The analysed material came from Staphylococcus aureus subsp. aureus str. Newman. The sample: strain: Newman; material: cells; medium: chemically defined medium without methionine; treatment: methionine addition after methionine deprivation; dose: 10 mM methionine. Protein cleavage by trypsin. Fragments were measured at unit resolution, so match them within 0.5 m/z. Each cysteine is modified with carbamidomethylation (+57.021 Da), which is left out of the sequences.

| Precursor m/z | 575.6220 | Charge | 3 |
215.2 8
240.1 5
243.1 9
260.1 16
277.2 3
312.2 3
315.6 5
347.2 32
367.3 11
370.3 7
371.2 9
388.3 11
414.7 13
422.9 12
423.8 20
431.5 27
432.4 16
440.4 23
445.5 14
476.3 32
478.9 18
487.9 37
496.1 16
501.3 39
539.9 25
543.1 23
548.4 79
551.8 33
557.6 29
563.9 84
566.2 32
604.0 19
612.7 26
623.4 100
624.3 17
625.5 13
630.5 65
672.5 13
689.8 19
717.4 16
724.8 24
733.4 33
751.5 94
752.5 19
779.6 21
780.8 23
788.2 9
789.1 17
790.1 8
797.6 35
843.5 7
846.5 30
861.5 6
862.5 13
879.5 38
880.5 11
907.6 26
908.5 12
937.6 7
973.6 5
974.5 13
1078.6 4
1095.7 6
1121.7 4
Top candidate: MKQLESEQQFESLK
How sure: 99%
Formula: C74H121N19O26S
Matched intensity: 67%
Backbone bonds with an ion: 11 of 13
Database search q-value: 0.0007
Observed mass: 1723.844 Da
Fragment assignments: 243.1 = b2-NH3+ or y2-NH3+; 260.1 = b2+; 312.2 = y5++; 315.6 = b5++; 347.2 = y3+; 370.3 = b3-H2O+; 371.2 = b3-NH3+; 388.3 = b3+; 423.8 = b7++; 431.5 = y7-H2O++; 440.4 = y7++; 476.3 = y4+; 478.9 = b8-H2O++; 487.9 = b8++; 501.3 = b4+; 548.4 = y9++; 551.8 = b9++; 604.0 = y10-H2O++; 612.7 = y10++; 623.4 = y5+; 624.3 = y5+ 13C; 630.5 = b5+; 689.8 = b11++; 717.4 = b6+; 733.4 = y12++ or b12++; 751.5 = y6+; 752.5 = y6+ 13C; 797.6 = y13++; 846.5 = b7+; 861.5 = y7-H2O+; 862.5 = y7-NH3+; 879.5 = y7+; 880.5 = y7+ 13C; 974.5 = b8+; 1078.6 = y9-NH3+; 1095.7 = y9+